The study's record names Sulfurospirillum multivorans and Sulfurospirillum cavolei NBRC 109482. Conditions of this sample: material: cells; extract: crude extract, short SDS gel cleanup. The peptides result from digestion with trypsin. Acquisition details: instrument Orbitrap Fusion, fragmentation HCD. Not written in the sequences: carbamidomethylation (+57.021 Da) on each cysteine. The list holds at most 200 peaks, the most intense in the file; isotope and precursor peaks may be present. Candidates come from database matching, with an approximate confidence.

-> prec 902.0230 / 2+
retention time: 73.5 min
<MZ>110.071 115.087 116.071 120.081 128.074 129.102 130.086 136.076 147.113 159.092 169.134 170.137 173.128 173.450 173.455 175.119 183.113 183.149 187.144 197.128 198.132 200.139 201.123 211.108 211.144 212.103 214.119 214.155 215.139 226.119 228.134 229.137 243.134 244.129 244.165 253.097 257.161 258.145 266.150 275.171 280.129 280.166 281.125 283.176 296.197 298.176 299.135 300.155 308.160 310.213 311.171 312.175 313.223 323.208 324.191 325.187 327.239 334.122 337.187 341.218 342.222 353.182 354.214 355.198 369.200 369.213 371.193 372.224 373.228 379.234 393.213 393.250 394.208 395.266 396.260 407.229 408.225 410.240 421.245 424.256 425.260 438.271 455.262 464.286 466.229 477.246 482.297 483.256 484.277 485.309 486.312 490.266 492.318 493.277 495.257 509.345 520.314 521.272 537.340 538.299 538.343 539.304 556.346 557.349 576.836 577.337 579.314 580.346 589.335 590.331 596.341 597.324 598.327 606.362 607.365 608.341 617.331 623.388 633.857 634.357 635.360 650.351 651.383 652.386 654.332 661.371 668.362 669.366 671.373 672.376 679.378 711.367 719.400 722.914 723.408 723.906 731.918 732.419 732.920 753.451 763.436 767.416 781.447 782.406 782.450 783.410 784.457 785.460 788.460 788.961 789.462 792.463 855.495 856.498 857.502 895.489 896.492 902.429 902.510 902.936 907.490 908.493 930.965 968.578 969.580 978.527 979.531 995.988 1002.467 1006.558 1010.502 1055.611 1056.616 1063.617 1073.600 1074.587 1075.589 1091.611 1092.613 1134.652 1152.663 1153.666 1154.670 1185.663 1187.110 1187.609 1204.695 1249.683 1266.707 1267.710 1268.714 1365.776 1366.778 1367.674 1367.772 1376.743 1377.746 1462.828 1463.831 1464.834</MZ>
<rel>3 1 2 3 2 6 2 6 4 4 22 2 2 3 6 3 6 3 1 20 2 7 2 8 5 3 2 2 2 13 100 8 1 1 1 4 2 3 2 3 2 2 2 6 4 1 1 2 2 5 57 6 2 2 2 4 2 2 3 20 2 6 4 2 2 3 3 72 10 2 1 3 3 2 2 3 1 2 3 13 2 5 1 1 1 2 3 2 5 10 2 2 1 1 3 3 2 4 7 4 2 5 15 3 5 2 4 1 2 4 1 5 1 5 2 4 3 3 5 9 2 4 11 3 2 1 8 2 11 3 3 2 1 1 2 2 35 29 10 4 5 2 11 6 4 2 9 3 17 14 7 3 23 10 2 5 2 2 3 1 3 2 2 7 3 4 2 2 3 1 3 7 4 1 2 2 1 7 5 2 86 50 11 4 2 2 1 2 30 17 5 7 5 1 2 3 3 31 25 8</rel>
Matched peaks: y1 = 147.11, y2 = 275.17, y3 = 372.22, y4 = 485.31, y5 = 556.35, y6 = 671.37, y7 = 784.46, y8 = 855.50, y9 = 968.58, y10 = 1055.61, y11 = 1152.66, y11++ = 576.84, y12 = 1266.71, y12++ = 633.86, y13 = 1365.78, y14 = 1462.83, y14++ = 731.92, y15++ = 788.46, b2 = 228.13, b3 = 341.22, b4 = 438.27, b5 = 537.34, b6 = 651.38, y1-H2O = 129.10, y1-NH3 = 130.09, y2-H2O = 257.16, y2-NH3 = 258.15, y3-H2O = 354.21, y3-NH3 = 355.20, y11-H2O = 1134.65, y12-NH3 = 1249.68, y14-H2O++ = 722.91, y14-NH3++ = 723.41, b2-NH3 = 211.11, b3-H2O = 323.21, b3-NH3 = 324.19, b4-NH3 = 421.25, b5-NH3 = 520.31, b6-NH3 = 634.36, a2 = 200.14, a3 = 313.22, a5 = 509.35, a6 = 623.39, internal-PV-CO = 169.13, internal-SI-CO = 173.13, internal-SI-H2O = 183.11, internal-LP-CO = 183.15, internal-PV = 197.13, internal-SI = 201.12, internal-LP = 211.14, internal-NP = 212.10, internal-VN = 214.12, internal-PQ = 226.12, internal-PSI-H2O = 280.17, internal-NPS-H2O = 281.13, internal-PSI = 298.18, internal-NPS = 299.14, internal-ALD = 300.16, internal-LPV = 310.21, internal-PVN = 311.17, internal-NLP = 325.19, internal-PSIA = 369.21, internal-ALDA = 371.19, internal-PVNP = 408.23, internal-ALPQ = 410.24, internal-NLPV = 424.26, internal-PSIAL = 482.30, internal-PVNPS = 495.26, internal-PSIALD = 597.32, internal-PVNPSI = 608.34, internal-PV-CO M+1 = 170.14, internal-PV M+1 = 198.13, b2 M+1 = 229.14, internal-PVN M+1 = 312.18, b3 M+1 = 342.22, y3 M+1 = 373.23, internal-NLPV M+1 = 425.26, y4 M+1 = 486.31, b5 M+1 = 538.34, y5 M+1 = 557.35, y11++ M+1 = 577.34, internal-PSIALD M+1 = 598.33, b6-NH3 M+1 = 635.36, b6 M+1 = 652.39, y6 M+1 = 672.38, y14-NH3++ M+1 = 723.91, y14++ M+1 = 732.42, y14++ M+2 = 732.92, y7 M+1 = 785.46, y15++ M+1 = 788.96, y15++ M+2 = 789.46, y8 M+1 = 856.50, y8 M+2 = 857.50, y9 M+1 = 969.58, y10 M+1 = 1056.62, y11 M+1 = 1153.67, y11 M+2 = 1154.67, y12 M+1 = 1267.71, y12 M+2 = 1268.71, y13 M+1 = 1366.78, y13 M+2 = 1367.77, y14 M+1 = 1463.83, y14 M+2 = 1464.83
Proposed peptide: LNLPVNPSIALDALPQK
ID confidence: 0.99
Modified residues: none; Error: +0.7 ppm; Matched intensity: 79%; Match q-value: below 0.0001; Source protein: Type III pantothenate kinase (coaX, A0AA86ALK7); Protein's organism: Sulfurospirillum multivorans